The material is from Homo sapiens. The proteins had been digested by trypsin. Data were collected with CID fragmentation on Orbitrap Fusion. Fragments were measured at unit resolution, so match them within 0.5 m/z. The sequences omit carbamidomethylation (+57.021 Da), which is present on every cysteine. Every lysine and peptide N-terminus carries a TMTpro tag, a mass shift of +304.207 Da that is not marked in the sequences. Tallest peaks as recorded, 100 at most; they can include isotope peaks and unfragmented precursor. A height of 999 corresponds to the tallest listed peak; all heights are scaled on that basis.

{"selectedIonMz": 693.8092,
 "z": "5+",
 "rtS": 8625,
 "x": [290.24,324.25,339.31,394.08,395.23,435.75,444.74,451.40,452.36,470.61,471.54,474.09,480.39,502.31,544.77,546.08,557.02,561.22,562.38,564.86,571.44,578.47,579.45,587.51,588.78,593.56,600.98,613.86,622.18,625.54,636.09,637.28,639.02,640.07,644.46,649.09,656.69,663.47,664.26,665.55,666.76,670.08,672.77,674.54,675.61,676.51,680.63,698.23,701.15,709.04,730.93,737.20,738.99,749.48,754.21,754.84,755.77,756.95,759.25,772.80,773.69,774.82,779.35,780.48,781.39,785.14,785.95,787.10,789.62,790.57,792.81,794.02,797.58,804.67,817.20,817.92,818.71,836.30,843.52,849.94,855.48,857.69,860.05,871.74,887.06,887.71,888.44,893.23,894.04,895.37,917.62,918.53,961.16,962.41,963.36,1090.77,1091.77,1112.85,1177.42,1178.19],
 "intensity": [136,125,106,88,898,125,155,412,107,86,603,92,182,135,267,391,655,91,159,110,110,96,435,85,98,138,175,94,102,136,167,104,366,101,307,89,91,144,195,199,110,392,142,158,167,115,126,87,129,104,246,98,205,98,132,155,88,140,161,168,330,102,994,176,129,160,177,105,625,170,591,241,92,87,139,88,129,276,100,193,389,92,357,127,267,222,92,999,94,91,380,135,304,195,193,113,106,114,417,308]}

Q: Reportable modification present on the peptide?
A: The answer is no.

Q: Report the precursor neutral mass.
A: The value is 3464.010 Da, the product of (m/z − 1.00728) and 5.

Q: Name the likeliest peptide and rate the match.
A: LQQLTAMWLSDNQSKPLIPLQK, probability 99%

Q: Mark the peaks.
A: 557.02 y7^2, 789.62 y4, 792.81 y15^3, 579.45 y2, 1177.42 b15^2, 451.40 y1, 917.62 b13^2, 860.05 y17^3, 961.16 b14^2, 790.57 y4+i, 674.54 b3 or y3-18, 1112.85 y7, 1090.77 b7, 452.36 y1+i

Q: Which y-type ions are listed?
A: y1, y2, y4, y7, y15 and y17.

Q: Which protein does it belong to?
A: Erbin (ERBIN, Q96RT1), residues 390 to 411.

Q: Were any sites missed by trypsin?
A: No.